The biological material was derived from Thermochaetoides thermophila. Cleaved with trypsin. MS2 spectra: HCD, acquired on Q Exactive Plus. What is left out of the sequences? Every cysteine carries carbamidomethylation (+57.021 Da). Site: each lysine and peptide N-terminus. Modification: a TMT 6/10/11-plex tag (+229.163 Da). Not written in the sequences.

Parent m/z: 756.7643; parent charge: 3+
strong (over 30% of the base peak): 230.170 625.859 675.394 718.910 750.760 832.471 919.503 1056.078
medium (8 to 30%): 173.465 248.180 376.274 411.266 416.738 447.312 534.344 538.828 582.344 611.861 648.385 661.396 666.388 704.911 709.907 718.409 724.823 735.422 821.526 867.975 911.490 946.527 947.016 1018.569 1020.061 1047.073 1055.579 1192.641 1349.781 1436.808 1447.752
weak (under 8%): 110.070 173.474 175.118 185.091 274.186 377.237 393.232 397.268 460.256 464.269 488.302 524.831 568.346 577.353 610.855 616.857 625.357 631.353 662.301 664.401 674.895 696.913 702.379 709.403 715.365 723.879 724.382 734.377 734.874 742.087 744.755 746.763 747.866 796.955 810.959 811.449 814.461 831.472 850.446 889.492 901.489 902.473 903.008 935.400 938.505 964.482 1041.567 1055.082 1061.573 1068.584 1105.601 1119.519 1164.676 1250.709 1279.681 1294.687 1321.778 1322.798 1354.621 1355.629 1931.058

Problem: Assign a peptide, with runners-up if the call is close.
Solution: FSKPGTSSVSPSNSAK (prob. 99%)

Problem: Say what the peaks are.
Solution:
* 185.091 = SP internal
* 230.170 = tag ion
* 376.274 = y1
* 377.237 = b1
* 411.266 = b3^2+
* 416.738 = y6^2+
* 447.312 = y2
* 460.256 = y7^2+
* 464.269 = b2
* 488.302 = b5^2+
* 534.344 = y3
* 538.828 = b6^2+
* 582.344 = b7^2+
* 616.857 = b8-H2O^2+
* 625.859 = b8^2+
* 631.353 = y4-NH3
* 648.385 = y4
* 666.388 = b9-H2O^2+
* 675.394 = b9^2+
* 709.907 = b10-H2O^2+
* 718.910 = b10^2+
* 724.382 = y13^2+
* 735.422 = y5
* 750.760 = precursor-H2O^3+
* 810.959 = b12^2+
* 814.461 = y6-H2O
* 821.526 = b3
* 832.471 = y6
* 867.975 = b13^2+
* 901.489 = y7-H2O
* 902.473 = y7-NH3
* 903.008 = y14^2+
* 911.490 = b14^2+
* 919.503 = y7
* 946.527 = y15^2+
* 947.016 = b15^2+
* 1018.569 = y8
* 1105.601 = y9
* 1192.641 = y10
* 1250.709 = b8
* 1321.778 = a9
* 1349.781 = b9
* 1436.808 = b10
* 1447.752 = y13

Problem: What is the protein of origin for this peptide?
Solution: Uncharacterized protein (CTHT_0017930, G0S2P1, Chaetomium thermophilum), residues 15 to 30.